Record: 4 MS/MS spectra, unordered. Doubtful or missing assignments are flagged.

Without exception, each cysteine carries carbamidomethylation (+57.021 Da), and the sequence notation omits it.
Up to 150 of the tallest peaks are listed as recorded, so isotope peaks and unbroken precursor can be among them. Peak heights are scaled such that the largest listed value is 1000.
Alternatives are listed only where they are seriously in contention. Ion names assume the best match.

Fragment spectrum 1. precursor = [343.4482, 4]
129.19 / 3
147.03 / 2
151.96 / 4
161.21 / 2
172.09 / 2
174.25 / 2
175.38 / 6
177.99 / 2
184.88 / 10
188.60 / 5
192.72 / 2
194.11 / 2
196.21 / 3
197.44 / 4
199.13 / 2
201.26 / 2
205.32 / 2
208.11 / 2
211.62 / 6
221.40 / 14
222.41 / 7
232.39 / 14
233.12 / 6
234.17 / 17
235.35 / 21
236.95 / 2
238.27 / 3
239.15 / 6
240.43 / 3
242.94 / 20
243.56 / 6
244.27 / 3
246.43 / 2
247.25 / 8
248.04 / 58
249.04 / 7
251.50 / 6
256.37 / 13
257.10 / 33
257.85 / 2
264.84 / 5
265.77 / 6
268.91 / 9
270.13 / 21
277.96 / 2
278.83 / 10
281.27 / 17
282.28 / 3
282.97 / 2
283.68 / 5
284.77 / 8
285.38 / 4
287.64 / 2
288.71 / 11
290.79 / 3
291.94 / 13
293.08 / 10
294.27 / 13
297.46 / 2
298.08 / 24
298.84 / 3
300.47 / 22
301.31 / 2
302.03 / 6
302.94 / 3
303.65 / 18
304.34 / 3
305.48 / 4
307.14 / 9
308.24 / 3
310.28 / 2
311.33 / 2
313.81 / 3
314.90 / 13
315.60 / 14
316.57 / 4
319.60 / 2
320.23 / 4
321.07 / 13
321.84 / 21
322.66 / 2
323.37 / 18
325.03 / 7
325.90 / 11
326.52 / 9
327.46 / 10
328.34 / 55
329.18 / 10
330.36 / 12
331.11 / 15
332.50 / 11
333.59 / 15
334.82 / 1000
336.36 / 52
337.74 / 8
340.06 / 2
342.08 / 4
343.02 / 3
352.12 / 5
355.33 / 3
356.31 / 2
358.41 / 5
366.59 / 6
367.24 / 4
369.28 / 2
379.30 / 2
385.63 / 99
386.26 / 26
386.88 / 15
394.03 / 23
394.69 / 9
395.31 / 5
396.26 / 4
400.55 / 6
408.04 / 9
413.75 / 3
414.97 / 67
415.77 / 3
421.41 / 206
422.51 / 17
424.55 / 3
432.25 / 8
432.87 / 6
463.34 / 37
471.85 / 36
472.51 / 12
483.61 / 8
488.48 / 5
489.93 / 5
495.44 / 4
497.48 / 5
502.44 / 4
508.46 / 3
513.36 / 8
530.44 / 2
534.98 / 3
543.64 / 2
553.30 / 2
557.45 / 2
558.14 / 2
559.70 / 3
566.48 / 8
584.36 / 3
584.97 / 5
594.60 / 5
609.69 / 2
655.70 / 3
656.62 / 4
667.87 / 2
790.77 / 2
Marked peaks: no ion series assigned
Top candidate: unidentified
Precursor neutral mass: 1369.764 Da

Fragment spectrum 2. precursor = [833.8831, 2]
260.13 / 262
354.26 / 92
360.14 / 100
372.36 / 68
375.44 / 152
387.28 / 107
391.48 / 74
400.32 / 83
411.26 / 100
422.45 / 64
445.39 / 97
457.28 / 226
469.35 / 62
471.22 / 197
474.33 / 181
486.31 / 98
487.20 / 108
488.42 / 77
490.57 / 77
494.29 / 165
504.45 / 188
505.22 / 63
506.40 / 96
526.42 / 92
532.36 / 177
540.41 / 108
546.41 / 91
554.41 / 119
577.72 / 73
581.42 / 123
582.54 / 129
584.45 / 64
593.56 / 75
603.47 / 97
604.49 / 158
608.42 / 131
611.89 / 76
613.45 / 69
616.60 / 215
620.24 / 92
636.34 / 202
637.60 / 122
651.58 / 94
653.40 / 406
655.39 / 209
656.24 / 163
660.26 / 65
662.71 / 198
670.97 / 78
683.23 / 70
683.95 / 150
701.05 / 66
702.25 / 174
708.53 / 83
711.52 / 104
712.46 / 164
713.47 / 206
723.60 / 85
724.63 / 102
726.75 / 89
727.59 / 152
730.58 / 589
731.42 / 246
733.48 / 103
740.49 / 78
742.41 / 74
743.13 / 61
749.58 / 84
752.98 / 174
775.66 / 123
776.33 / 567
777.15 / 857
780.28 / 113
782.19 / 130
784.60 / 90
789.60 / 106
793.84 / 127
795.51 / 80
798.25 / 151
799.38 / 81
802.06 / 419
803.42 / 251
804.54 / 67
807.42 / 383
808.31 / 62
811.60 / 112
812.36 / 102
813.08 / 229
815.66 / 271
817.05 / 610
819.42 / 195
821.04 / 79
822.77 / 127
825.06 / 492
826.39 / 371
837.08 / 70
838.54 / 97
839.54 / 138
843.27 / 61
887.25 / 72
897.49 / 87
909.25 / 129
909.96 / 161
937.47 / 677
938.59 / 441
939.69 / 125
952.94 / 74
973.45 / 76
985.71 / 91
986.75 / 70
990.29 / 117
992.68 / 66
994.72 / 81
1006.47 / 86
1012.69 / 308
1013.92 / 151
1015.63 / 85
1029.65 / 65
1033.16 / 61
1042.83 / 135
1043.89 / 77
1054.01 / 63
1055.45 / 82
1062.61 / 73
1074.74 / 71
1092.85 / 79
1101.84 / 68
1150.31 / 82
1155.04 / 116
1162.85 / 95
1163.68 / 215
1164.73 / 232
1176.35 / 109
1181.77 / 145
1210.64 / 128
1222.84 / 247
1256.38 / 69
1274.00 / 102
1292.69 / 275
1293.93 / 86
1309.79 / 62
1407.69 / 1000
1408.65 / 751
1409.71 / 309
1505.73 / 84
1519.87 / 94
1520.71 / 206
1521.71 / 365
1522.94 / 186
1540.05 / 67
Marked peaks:
- y2+, 260.13
- y3+, 375.44
- y4-H2O+, 486.31
- y4+, 504.45
- b4+, 554.41
- y11++, 637.60
- y6-H2O+, 712.46
- y6-NH3+, 713.47
- y6+, 730.58
- y6+ M+1, 731.42
- y13++, 776.33
- p-H2O++, 825.06
- b7+, 838.54
- b8+, 937.47
- b8+ M+1, 938.59
- y8+, 985.71
- y8+ M+1, 986.75
- y9+, 1042.83
- y9+ M+1, 1043.89
- b10+, 1163.68
- b11+, 1292.69
- b12+, 1407.69
- b12+ M+1, 1408.65
- b13+, 1520.71
Top candidate: DMFCAGRVPEEDLK
Probability: 99%
Precursor neutral mass: 1665.752 Da

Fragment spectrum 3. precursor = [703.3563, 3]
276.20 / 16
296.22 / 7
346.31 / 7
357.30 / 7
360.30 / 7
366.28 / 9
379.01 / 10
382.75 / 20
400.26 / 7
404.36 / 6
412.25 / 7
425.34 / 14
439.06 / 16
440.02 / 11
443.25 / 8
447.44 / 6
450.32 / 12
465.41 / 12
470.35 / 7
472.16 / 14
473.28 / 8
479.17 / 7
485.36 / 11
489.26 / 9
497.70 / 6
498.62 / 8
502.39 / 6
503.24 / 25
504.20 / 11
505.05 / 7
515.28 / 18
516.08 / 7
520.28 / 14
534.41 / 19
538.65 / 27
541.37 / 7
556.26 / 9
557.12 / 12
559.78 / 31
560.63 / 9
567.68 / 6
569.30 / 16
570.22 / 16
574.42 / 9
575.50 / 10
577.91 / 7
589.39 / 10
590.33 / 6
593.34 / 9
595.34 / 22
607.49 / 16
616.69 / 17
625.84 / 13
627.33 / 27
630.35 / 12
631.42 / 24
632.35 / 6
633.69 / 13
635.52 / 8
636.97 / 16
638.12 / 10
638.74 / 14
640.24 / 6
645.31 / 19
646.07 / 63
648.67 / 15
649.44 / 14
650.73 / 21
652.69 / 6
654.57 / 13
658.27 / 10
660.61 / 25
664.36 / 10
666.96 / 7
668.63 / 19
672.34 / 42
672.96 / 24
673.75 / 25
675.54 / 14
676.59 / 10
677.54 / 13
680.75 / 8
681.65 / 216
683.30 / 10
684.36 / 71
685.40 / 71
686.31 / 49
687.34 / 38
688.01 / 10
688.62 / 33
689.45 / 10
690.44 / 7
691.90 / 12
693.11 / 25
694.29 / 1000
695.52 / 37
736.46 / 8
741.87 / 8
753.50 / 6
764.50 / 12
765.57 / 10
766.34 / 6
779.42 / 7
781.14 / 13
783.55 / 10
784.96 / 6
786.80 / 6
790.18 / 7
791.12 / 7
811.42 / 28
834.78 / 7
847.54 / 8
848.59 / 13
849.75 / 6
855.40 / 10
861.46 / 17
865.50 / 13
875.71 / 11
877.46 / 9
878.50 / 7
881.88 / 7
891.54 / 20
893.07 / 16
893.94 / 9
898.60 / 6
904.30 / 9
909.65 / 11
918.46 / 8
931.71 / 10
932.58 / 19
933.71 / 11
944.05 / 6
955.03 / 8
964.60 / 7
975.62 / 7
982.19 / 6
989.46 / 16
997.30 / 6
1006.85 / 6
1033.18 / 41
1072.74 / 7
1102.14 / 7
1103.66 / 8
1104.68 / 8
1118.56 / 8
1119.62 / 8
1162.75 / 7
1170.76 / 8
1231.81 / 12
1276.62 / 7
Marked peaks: no ion series assigned
Top candidate: unidentified
Precursor neutral mass: 2107.047 Da

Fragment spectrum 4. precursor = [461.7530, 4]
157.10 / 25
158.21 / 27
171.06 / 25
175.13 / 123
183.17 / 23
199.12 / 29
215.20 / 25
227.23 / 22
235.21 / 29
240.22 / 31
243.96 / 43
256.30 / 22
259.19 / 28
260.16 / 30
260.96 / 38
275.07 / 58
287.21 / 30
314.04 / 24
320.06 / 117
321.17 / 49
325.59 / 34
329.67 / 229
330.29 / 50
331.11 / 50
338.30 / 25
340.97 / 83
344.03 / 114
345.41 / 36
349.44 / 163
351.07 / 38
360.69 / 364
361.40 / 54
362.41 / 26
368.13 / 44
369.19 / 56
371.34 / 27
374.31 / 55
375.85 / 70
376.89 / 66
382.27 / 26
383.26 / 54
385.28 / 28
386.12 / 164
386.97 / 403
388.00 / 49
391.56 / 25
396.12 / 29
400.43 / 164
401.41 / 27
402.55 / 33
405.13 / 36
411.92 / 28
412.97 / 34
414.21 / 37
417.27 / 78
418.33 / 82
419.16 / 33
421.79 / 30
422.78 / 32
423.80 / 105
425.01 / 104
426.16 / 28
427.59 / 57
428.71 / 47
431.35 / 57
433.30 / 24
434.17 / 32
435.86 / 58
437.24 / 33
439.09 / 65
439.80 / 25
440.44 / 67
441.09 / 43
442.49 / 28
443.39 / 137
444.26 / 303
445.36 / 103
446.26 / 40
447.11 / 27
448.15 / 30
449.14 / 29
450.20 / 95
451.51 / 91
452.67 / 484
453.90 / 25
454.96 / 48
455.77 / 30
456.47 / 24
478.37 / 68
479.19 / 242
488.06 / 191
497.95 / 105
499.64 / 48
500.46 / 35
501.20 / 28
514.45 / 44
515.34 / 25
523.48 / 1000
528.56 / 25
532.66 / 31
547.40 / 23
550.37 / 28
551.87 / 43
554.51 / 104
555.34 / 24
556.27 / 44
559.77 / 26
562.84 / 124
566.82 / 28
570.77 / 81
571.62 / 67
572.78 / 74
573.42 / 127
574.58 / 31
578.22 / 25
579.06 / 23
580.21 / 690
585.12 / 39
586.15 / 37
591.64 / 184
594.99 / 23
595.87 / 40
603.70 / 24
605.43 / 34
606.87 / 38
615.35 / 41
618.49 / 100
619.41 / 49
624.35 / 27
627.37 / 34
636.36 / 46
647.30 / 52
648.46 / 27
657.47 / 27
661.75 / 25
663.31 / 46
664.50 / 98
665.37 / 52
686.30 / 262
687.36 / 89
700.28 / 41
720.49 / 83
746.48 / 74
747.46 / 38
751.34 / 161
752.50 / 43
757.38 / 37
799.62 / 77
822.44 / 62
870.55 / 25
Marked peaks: no ion series assigned
Top candidate: not identified
Precursor neutral mass: 1842.983 Da

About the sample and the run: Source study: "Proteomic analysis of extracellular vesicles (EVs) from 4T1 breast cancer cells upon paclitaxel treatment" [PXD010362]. The sample derives from Mus musculus. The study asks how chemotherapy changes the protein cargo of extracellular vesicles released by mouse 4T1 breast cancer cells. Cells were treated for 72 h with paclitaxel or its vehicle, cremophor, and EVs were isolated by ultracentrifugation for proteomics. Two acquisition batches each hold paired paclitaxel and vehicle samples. The instrument was LTQ Orbitrap Elite. The fragment scans are low resolution (about ±0.5 m/z).